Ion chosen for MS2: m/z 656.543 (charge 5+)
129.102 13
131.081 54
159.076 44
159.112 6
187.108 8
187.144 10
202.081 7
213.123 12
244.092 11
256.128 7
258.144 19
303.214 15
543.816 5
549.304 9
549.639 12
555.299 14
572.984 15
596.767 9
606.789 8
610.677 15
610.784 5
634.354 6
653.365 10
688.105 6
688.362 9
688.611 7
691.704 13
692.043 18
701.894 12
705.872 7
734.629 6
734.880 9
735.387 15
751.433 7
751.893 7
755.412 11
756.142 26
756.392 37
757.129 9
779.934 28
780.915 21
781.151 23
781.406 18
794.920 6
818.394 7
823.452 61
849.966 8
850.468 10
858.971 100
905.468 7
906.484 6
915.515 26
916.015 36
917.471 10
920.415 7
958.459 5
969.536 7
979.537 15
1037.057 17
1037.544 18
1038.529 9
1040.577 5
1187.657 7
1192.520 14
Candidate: SAVSNAGSKSSVMDGAIASGVSKFATLSLHDRK
Chance of being right: 99%
Monoisotopic mass: 3277.6725 Da; Intensity explained: 67%; Backbone bonds with an ion: 18 of 32; Source protein: WD repeat-containing protein 20 (WDR20, Q8TBZ3); Neutral mass: 3277.679 Da; Residues whose order the peaks leave open: S1-A2, S4-V12, S22-K23, T26-L27, S28-L29, H30-D31, R32-K33
Fragment matches: y(2) = 303.214, y(4) = 555.299, y(6) = 755.412, y(8) = 969.536, y(9) = 1040.577, y(10) = 1187.657, y(12)++ = 701.894, y(13)++ = 751.433, y(14)++ = 779.934, y(15)++ = 823.452, y(15)+++ = 549.304, y(16)++ = 858.971, y(16)+++ = 572.984, y(17)++ = 915.515, y(17)+++ = 610.677, y(18)+++ = 634.354, y(19)++ = 979.537, y(19)+++ = 653.365, y(20)++ = 1037.057, y(20)+++ = 691.704, y(21)+++ = 735.387, b(2) = 159.076, b(3) = 258.144, y(1)-H2O = 129.102, y(16)-H2O++ = 849.966, y(16)-NH3++ = 850.468, b(11)-H2O = 958.459, a(2) = 131.081, internal VS-CO = 159.112, internal VS = 187.108, internal SN = 202.081, internal DGA = 244.092, y(15)+++ iso1 = 549.639, y(20)+++ iso1 = 692.043, y(17)++ iso1 = 916.015

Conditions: Sample from Homo sapiens. Fragmentation mode: HCD.